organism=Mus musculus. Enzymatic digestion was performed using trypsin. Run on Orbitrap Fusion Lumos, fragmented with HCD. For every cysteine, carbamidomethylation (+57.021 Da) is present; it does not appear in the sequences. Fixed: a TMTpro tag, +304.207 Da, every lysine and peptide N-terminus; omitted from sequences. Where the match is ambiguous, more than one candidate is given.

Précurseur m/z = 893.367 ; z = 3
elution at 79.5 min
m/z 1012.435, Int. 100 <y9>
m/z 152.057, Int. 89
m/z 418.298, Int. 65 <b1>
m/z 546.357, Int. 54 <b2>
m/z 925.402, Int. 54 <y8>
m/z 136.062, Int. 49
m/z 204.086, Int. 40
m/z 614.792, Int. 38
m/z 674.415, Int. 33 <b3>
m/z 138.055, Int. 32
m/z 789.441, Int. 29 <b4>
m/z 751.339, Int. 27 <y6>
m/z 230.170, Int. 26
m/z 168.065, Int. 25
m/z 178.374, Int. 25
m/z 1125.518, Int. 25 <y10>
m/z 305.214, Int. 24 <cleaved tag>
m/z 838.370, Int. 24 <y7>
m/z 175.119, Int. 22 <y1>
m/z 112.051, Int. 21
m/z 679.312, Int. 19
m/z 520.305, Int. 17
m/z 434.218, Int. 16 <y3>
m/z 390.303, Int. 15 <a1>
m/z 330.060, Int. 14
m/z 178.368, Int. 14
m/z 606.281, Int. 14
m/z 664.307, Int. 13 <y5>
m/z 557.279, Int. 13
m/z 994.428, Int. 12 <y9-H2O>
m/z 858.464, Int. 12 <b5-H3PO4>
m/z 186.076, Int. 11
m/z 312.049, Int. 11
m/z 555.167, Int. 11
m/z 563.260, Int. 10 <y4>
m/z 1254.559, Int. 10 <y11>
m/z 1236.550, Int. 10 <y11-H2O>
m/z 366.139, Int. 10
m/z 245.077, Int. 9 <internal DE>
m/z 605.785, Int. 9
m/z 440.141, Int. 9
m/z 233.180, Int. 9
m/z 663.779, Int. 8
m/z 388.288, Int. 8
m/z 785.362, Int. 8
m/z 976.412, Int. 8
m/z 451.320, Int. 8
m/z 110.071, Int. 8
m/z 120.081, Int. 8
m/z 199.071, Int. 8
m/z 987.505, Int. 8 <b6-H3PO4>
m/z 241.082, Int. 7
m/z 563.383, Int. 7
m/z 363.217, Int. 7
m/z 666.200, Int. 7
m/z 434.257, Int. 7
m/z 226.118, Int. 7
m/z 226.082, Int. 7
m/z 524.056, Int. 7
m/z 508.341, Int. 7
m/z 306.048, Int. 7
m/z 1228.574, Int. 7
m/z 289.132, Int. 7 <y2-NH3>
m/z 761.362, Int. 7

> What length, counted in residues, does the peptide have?
20 residues in total.

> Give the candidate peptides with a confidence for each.
IQQDS[Phospho]ES[Phospho]GDELSSSSTEQMR - very high

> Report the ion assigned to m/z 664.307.
Assignment for m/z 664.307: y5, i.e. the last 5 residues (TEQMR), charge 1+.

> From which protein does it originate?
Rho GTPase-activating protein 12 (Arhgap12, Q8C0D4), residues 207 to 226.